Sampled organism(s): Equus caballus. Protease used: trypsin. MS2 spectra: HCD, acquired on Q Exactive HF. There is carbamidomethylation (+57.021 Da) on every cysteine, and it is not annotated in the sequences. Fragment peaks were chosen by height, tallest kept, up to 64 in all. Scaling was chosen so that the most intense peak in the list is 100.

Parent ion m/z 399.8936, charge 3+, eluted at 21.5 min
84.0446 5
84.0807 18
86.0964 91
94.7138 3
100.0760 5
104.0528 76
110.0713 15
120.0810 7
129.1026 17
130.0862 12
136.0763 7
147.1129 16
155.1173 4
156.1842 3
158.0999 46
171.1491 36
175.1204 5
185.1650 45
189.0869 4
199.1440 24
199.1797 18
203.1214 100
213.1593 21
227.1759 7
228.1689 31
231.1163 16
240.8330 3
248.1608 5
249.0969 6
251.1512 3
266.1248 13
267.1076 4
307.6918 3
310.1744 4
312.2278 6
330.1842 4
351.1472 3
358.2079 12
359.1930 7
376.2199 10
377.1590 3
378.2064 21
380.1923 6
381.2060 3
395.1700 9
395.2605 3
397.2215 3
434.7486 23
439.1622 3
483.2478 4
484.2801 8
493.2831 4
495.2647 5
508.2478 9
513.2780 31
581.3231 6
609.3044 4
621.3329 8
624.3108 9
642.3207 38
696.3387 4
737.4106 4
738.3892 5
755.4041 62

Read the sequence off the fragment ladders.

With a charge of 3+, the precursor at m/z 399.8936 amounts to 1196.659 Da as a neutral molecule.

Take water plus a proton (19.018) as the start and read the y series from the C-terminus:
y1 147.1129: +128.0951 = K
y2 248.1608: +101.0479 = T
y3 376.2199: +128.0591 = Q
y4 513.2780: +137.0581 = H
y5 642.3207: +129.0427 = E
y6 755.4041: +113.0834 = L/I
From the last y ion up to MH+: 442.26 = an open gap

The b series is read from the N-terminus and starts from a proton (1.007):
b2 231.1163: +230.1090 = possibly E + T, or M + V (order not shown)
b3 330.1842: +99.0679 = V

Between the cleavages of b 330.1842 and y 755.4041, by the precursor mass: 113.09 = L/I

Reading, N- to C-terminus: <230.1090>VLLEHQTK (unresolved stretches are given as masses). L stands for leucine or isoleucine, which have the same mass.

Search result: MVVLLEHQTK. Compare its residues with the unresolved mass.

- MV: calculated 230.109, observed 230.1090
Its calculated mass is 1196.659 Da, and the precursor gives 1196.659.

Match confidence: very strong
Fragment annotation: 84.0446 (Imm-E-H2O), 84.0807 (Imm-K-NH3), 86.0964 (Imm-L/I), 104.0528 (Imm-M), 110.0713 (Imm-H), 129.1026 (y1-H2O), 130.0862 (y1-NH3), 147.1129 (y1), 171.1491 (VV-CO internal), 185.1650 (VL-CO internal), 199.1440 (VV internal), 199.1797 (LL-CO internal), 203.1214 (a2), 213.1593 (VL internal), 227.1759 (LL internal), 231.1163 (b2), 248.1608 (y2), 249.0969 (EH-H2O internal), 266.1248 (HQ internal), 267.1076 (EH internal), 312.2278 (VVL internal), 330.1842 (b3), 358.2079 (y3-H2O), 359.1930 (y3-NH3), 376.2199 (y3), 377.1590 (EHQ-H2O internal), 378.2064 (y6++), 380.1923 (LEH internal), 395.1700 (EHQ internal), 434.7486 (y7++), 484.2801 (y8++), 495.2647 (y4-H2O), 508.2478 (LEHQ internal), 513.2780 (y4), 624.3108 (y5-H2O), 642.3207 (y5), 755.4041 (y6)